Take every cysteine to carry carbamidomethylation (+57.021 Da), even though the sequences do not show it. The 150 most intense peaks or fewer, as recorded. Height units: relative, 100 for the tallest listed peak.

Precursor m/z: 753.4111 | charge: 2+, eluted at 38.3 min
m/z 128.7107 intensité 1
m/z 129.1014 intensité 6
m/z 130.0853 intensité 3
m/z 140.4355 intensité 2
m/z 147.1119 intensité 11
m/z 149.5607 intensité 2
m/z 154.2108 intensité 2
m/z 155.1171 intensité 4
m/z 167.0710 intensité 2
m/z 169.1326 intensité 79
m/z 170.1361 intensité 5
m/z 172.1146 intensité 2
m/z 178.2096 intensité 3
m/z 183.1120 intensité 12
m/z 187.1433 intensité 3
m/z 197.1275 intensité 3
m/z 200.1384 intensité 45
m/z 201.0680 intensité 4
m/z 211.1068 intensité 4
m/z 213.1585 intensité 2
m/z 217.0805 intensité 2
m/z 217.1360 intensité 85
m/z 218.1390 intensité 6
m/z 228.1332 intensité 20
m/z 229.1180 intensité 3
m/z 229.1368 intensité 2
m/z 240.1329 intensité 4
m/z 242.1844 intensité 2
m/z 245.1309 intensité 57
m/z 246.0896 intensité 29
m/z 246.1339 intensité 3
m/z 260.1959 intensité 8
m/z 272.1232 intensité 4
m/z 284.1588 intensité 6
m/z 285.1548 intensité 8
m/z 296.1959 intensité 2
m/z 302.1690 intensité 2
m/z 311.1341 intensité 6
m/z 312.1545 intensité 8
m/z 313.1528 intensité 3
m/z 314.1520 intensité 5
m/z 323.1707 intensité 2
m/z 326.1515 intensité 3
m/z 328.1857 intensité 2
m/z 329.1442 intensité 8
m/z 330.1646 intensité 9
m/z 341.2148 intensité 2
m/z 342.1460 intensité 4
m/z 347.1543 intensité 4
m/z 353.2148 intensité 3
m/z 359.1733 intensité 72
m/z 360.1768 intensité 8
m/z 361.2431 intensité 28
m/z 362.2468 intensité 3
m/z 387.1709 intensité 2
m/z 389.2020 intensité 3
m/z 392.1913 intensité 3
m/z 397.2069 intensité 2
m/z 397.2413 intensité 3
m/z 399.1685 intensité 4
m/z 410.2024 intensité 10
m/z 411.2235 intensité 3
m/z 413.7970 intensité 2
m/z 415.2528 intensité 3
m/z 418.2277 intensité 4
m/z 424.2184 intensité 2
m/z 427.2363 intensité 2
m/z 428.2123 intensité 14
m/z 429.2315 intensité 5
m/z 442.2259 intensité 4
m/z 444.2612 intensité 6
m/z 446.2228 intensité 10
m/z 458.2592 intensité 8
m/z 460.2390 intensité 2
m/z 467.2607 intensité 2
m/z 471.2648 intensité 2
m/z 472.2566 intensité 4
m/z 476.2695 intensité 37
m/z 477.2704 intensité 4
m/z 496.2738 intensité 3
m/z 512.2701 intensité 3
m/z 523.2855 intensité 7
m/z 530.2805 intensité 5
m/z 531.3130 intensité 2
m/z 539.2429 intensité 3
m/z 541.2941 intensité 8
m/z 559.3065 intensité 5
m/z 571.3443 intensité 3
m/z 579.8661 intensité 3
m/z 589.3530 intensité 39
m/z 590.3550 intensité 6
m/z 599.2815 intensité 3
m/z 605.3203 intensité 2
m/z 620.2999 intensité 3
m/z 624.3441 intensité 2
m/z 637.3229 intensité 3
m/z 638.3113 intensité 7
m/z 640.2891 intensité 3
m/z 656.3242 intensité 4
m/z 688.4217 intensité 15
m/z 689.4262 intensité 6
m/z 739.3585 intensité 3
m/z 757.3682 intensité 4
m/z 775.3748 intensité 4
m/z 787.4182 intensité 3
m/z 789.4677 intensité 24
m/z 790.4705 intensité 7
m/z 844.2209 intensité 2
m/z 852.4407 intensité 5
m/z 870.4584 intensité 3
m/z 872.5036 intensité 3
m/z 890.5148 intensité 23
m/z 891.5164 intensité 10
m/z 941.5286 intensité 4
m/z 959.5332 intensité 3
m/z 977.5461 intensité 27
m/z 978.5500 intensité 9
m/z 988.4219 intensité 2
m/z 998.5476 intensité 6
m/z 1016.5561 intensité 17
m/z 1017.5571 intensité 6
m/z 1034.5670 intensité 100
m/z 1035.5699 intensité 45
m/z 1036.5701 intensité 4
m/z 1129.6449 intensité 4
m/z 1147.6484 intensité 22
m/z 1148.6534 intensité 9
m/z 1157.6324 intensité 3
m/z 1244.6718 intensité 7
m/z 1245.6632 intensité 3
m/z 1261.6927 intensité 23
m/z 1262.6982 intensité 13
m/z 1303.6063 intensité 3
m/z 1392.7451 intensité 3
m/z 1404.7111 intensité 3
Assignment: LMNLGSTTVIDTLK - secure, 99%
Formula: C65H116N16O22S
Calculated monoisotopic mass: 1504.8171 Da
Error: -6.3 ppm
Intensity explained: 73%
Cleavages seen: 13 of 13
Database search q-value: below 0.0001
From protein: Methionyl-tRNA formyltransferase (fmt, A5FNN7)
Location: 170-183
Taxon: Flavobacterium johnsoniae
Measured neutral mass: 1504.808 Da
Peak labels:
129.10  y1-H2O
130.09  y1-NH3
147.11  y1
200.14  internal-NL-CO
213.16  internal-VI
217.08  internal-DT
217.14  a2
218.14  a2 isotope
228.13  internal-NL
229.12  internal-ID
229.14  internal-NL isotope
242.18  y2-H2O
245.13  b2
246.09  internal-MN
246.13  b2 isotope
260.20  y2
284.16  internal-TTV-H2O
285.15  internal-NLG
302.17  internal-TTV
312.15  internal-IDT-H2O
328.19  internal-VID
330.16  internal-IDT
342.15  b3-NH3
347.15  internal-GSTT
359.17  b3
360.18  b3 isotope
361.24  y3
362.25  y3 isotope
389.20  internal-STTV
415.25  internal-TTVI
429.23  internal-TVID
444.26  a4
458.26  y4-H2O
472.26  b4
476.27  y4
477.27  y4 isotope
571.34  y5-H2O
589.35  y5
590.36  y5 isotope
599.28  b6-NH3
688.42  y6
689.43  y6 isotope
789.47  y7
790.47  y7 isotope
872.50  y8-H2O
890.51  y8
891.52  y8 isotope
959.53  y9-H2O
977.55  y9
978.55  y9 isotope
1016.56  y10-H2O
1017.56  y10-H2O isotope
1034.57  y10
1035.57  y10 isotope
1036.57  y10 2nd isotope
1129.64  y11-H2O
1147.65  y11
1148.65  y11 isotope
1244.67  y12-NH3
1261.69  y12
1262.70  y12 isotope
1392.75  y13

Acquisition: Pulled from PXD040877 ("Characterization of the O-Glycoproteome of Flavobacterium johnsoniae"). The sample originates from Flavobacterium johnsoniae UW101. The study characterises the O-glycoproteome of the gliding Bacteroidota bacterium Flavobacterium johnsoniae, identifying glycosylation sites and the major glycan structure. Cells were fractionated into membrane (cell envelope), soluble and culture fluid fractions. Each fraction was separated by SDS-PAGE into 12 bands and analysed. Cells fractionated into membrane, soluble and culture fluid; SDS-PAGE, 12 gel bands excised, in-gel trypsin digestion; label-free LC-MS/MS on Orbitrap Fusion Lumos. Conditions of this sample: strain: UW101; material: soluble fraction; extract: SDS-PAGE gel bands, trypsin digest. Digested with trypsin. Recorded on Orbitrap Fusion Lumos.